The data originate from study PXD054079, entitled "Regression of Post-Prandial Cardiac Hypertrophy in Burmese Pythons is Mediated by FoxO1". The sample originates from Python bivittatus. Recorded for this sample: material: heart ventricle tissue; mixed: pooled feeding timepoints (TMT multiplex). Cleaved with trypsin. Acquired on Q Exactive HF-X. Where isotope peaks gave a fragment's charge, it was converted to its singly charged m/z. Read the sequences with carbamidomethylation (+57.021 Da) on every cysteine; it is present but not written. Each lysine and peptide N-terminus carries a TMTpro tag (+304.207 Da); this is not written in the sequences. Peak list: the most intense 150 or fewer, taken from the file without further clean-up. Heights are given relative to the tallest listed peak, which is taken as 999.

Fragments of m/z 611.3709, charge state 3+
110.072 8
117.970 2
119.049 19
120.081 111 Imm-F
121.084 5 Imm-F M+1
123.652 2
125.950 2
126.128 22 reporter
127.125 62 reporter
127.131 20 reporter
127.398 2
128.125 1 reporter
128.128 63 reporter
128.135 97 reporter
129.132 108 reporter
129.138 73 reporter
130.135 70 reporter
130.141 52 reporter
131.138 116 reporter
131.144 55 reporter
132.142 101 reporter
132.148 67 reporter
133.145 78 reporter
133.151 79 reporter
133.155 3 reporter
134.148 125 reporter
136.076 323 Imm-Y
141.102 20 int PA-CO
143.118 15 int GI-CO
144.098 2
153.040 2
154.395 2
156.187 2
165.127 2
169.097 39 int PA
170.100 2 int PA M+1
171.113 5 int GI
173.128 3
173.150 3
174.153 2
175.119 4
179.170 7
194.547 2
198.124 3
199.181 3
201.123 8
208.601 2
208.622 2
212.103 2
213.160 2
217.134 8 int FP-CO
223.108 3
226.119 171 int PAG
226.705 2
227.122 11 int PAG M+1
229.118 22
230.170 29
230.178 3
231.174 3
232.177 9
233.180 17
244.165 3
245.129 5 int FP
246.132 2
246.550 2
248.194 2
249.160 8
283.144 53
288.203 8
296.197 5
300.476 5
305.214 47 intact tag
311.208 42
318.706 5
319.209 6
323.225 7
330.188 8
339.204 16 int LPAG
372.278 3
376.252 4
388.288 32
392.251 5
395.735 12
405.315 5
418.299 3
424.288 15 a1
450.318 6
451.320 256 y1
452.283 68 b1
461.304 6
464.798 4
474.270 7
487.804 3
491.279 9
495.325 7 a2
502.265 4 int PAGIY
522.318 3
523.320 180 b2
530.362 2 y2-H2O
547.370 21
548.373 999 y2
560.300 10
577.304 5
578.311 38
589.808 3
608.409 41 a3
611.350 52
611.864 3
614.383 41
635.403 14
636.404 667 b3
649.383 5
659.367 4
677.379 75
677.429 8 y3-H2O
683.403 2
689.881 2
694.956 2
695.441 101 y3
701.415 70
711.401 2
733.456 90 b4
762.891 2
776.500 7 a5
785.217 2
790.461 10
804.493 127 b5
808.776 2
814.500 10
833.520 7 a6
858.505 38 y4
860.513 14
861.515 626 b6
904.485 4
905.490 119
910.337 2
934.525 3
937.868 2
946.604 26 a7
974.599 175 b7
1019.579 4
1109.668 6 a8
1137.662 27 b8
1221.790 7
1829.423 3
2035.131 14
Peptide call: FALPAGIYFPK, 99%
PTMs: only the fixed ones
Calculated mass: 1831.0893 Da
Mass error: +0.8 ppm
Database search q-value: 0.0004
Protein: Apolipoprotein B-100 (APOB, A0A9F3QUS3)
Taxon: Python bivittatus